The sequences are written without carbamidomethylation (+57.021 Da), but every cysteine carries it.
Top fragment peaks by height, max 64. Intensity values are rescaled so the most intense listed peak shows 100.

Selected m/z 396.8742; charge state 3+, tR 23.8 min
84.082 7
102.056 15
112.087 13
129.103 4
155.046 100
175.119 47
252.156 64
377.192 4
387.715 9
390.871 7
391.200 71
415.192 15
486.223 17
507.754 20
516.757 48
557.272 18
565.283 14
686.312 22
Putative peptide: REEAAEATRR [0.99]
Mods: none
Molecular formula: C46H81N19O18
Calculated monoisotopic mass: 1187.6007 Da
Error: +0.1 ppm
Explained intensity: 71%
Cleavages seen: 5 of 9
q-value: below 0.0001
From protein: Pseudouridine synthase (rluB, A0A140FWP7)
Location: 71-80
Species: Pseudomonas putida
Observed mass: 1187.601 Da
Labelled peaks: y1 = 175.119, y4^2 = 252.156, y7^2 = 387.715, y9^2 = 516.757, b3 = 415.192, b5 = 557.272, b6 = 686.312, b9^2 = 507.754, parent-18^3 = 390.871, parent-17^3 = 391.200, immonium E = 102.056, immonium R-17 = 112.087

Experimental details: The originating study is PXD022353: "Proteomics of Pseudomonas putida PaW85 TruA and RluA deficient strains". The sample is from Pseudomonas putida KT2440. Sample details: strain: PaW85 (KT2440 isogenic); material: whole cells; genotype: wild type; medium: M9 glucose + casamino acids; time: mid-log phase. Proteolysis was carried out with trypsin. Instrument = LTQ Orbitrap XL.